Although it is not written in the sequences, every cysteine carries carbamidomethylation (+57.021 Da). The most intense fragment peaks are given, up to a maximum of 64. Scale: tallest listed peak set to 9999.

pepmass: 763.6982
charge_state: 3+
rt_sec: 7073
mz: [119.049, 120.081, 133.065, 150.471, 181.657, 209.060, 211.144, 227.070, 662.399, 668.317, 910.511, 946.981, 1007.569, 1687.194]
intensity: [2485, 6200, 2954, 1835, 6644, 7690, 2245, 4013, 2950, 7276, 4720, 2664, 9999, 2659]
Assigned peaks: 662.399 (y5); 910.511 (y7 +FT); 1007.569 (y8 +P); 120.081 (imm(F))
ID: SANFDEEVFQDPFTFNILR
Probability correct: 60%
Precursor neutral mass: 2288.073 Da

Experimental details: The sample comes from Mycobacterium tuberculosis H37Rv. Protease used: trypsin. Recorded on Orbitrap Eclipse.